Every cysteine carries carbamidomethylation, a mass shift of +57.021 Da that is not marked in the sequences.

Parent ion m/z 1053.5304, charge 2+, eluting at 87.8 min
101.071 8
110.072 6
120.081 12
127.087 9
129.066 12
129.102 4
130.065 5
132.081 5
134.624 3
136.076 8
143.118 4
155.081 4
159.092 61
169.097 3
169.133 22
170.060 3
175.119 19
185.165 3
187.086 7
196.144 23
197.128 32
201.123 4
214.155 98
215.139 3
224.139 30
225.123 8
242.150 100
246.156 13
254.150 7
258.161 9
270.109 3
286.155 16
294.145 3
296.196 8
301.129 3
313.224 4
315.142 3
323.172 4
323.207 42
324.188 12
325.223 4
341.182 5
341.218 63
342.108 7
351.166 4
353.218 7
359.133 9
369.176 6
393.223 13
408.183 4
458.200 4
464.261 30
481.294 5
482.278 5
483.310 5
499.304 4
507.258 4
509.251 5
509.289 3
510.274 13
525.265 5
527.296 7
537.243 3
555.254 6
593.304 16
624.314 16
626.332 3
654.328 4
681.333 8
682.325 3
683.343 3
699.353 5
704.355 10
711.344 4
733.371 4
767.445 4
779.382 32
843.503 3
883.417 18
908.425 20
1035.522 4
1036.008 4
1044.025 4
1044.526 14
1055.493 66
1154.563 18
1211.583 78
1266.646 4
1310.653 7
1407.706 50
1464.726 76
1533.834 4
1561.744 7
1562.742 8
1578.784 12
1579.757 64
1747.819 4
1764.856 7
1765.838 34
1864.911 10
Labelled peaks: y1+ (175.12); y2+ (246.16); y3+ (393.22); y4+ (464.26); y5+ (593.30); y6+ (779.38); y7+ (908.43); y8+ (1055.49); y9+ (1154.56); y10+ (1211.58); y11+ (1310.65); y12+ (1407.71); y12++ (704.36); y13+ (1464.73); y14+ (1579.76); y15+ (1765.84); y15++ (883.42); y16+ (1864.91); b2+ (242.15); b3+ (341.22); b4+ (527.30); y14-H2O+ (1561.74); y15-H2O+ (1747.82); b2-H2O+ (224.14); b2-NH3+ (225.12); b3-H2O+ (323.21); b3-NH3+ (324.19); b4-H2O+ (509.29); b4-NH3+ (510.27); b5-H2O+ (624.31); b6-H2O+ (681.33); b6-NH3+ (682.33); a1+ (101.07); a2+ (214.16); a3+ (313.22); a4+ (499.30); precursor-H2O++ (1044.53); int. GP-CO (127.09); int. GP (155.08); int. PV-CO (169.13); int. PV (197.13); int. GPV (254.15); int. VW-CO (258.16); int. N[+0.9840]GP (270.11); int. VW (286.16); int. PVGV (353.22); int. WN[+0.9840]G (359.13); int. N[+0.9840]GPV (369.18); int. VWN[+0.9840]G (458.20); Imm-F (120.08); Imm-W (159.09); y14-H2O+ isotope (1562.74)
Possible peptides:
- QIVWN[+0.9840]GPVGVFEWEAFAR (high, 99%)
PTMs: deamidation on N5
Monoisotopic mass: 2105.0371 Da
Precursor mass error: +4.4 ppm
Matched intensity: 83%
Cleavages seen: 16 of 17
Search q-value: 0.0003
Residues the ladder does not order: Q1-I2

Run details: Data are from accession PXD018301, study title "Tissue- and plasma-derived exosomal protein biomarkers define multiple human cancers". The study covers Homo sapiens and Mus musculus. The sample: strain: 4T1 (breast cancer cell line); material: exosomes from cell culture supernatant; extract: sequential ultracentrifugation, tryptic digest. Protease for the digest: trypsin. How were the ions fragmented? By HCD.